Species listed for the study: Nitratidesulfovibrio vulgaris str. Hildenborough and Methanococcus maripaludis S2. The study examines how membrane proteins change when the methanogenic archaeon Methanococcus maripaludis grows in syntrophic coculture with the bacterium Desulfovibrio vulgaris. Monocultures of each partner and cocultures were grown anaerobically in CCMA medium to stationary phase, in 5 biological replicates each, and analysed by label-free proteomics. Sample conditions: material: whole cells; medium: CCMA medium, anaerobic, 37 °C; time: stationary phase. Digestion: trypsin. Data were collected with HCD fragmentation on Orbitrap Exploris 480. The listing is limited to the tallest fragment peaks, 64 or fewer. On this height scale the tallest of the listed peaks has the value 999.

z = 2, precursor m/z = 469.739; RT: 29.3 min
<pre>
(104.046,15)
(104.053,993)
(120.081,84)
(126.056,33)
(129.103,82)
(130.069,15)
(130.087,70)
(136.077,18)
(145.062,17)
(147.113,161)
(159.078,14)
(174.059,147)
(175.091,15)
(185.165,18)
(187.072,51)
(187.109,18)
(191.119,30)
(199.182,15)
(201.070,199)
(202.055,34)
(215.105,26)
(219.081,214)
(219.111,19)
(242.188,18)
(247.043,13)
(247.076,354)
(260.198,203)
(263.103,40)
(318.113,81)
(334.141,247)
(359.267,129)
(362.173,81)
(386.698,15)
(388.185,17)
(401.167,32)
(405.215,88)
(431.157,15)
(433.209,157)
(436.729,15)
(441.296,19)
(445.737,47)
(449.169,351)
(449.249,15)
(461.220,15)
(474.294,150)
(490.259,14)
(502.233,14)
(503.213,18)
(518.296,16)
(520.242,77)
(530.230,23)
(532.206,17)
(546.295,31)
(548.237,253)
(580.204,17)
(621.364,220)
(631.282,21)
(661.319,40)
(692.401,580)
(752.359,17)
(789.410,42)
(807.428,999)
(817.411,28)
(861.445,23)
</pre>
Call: MDAFDVIK
Est. probability: 99%
Alternatives: none close
Molecular formula: C42H67N9O13S
Intensity explained: 79%
Cleavages seen: 7 of 7
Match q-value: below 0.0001
Neutral mass: 937.463 Da
Identified fragments:
<pre>
(104.046,15) ?
(104.053,993) Imm-M
(120.081,84) Imm-F
(126.056,33) ?
(129.103,82) y1-H2O
(130.069,15) ?
(130.087,70) y1-NH3
(136.077,18) ?
(145.062,17) ?
(147.113,161) y1
(159.078,14) int DA-CO
(174.059,147) ?
(175.091,15) ?
(185.165,18) ?
(187.072,51) int DA
(187.109,18) int DV-CO
(191.119,30) ?
(199.182,15) ?
(201.070,199) ?
(202.055,34) ?
(215.105,26) int DV
(219.081,214) a2
(219.111,19) ?
(242.188,18) y2-H2O
(247.043,13) ?
(247.076,354) b2
(260.198,203) y2
(263.103,40) int FD
(318.113,81) b3
(334.141,247) int DAF
(359.267,129) y3
(362.173,81) int FDV
(386.698,15) ?
(388.185,17) ?
(401.167,32) ?
(405.215,88) ?
(431.157,15) ?
(433.209,157) int AFDV
(436.729,15) ?
(441.296,19) ?
(445.737,47) ?
(449.169,351) int DAFD
(449.249,15) ?
(461.220,15) precursor-NH3++
(474.294,150) y4
(490.259,14) ?
(502.233,14) ?
(503.213,18) ?
(518.296,16) ?
(520.242,77) ?
(530.230,23) ?
(532.206,17) ?
(546.295,31) ?
(548.237,253) ?
(580.204,17) b5
(621.364,220) y5
(631.282,21) ?
(661.319,40) ?
(692.401,580) y6
(752.359,17) ?
(789.410,42) y7-H2O
(807.428,999) y7
(817.411,28) ?
(861.445,23) ?
</pre>